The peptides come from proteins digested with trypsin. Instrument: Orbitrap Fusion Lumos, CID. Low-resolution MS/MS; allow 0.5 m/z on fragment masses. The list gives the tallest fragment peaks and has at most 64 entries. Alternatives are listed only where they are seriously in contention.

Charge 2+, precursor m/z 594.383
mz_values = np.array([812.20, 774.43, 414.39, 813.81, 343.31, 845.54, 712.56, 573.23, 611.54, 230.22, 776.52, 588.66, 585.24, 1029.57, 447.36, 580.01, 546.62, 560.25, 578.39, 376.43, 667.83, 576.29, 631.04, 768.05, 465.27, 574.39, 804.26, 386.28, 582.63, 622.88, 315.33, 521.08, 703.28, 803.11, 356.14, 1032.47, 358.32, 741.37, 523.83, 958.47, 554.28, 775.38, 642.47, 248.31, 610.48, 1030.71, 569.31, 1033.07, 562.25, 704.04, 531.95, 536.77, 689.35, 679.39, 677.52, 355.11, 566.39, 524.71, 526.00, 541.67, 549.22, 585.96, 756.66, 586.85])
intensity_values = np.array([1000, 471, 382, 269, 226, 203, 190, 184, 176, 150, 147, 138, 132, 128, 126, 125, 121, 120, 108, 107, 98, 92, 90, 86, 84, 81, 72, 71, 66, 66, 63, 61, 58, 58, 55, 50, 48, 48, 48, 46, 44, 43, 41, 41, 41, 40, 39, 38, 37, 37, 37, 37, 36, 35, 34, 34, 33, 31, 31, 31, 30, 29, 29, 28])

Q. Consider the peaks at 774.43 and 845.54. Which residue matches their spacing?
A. gap=71.11; residue=alanine (A); residue mass=71.04

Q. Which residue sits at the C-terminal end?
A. The residue is lysine (K).

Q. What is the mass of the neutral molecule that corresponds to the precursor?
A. (m/z − 1.00728) × 2 = 1186.751 Da.

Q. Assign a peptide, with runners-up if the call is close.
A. (+229.16)-LAPVMAK(+229.16)
Match probability: 99%

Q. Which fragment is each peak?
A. a1+ = 315.33; b1+ = 343.31; y1-H2O+ = 358.32; y1+ = 376.43; a2+ = 386.28; b2+ = 414.39; y2+ = 447.36; y3+ = 578.39; precursor-H2O++ = 585.24; b4+ = 610.48; y4+ = 677.52; b5+ = 741.37; y5+ = 774.43; y5+ iso1 = 775.38; y6+ = 845.54

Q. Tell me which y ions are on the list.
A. y1, y2, y3, y4, y5 and y6.

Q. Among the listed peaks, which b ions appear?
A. b1, b2, b4 and b5.

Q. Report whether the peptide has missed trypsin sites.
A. There are none.